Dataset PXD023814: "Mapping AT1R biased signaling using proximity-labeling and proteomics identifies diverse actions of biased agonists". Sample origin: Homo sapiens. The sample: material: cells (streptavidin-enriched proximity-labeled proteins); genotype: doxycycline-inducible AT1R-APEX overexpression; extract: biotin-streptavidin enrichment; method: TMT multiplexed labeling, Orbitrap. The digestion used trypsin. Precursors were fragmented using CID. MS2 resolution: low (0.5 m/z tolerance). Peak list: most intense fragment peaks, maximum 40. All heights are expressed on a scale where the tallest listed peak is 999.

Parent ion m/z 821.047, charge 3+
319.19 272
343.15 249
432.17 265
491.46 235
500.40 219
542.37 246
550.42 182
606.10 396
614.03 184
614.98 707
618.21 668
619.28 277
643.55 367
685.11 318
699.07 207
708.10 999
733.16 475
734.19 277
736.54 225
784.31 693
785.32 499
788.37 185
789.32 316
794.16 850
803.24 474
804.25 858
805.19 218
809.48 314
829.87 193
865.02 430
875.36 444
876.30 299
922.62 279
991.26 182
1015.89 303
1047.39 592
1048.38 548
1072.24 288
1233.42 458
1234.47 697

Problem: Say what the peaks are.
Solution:
  319.19 y3
  432.17 y4
  618.21 y6
  733.16 y7
  804.25 y8
  875.36 y9
  1047.39 y11
  1233.42 y13
  685.11 b4
  343.15 b4(2+)
  784.31 b5
  500.40 b7(2+)
  614.98 b9(2+)
  643.55 b10(2+)
  708.10 b11(2+)
  736.54 b12(2+)
  794.16 b13(2+)
  829.87 b14(2+)
  865.02 b15(2+)
  922.62 b16(2+)
  1015.89 b18(2+)
  1072.24 b19(2+)
  699.07 b11-H2O(2+) or b11-NH3(2+)
  619.28 y6 13C
  734.19 y7 13C
  805.19 y8 13C
  876.30 y9 13C

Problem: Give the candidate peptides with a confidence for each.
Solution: [+229.1629]-SC[+57.0215]HAVSQTQGEGDAADGEIGSR, 99%

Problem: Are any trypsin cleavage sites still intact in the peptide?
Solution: There are none.

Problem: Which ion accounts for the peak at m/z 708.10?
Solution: Peak m/z 708.10 -> b11(2+): the first 11 residues (SCHAVSQTQGE), charge 2+.

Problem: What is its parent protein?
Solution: Isoform 3 of 1-phosphatidylinositol 4,5-bisphosphate phosphodiesterase beta-4 (PLCB4, Q15147-4), residues 1157 to 1178.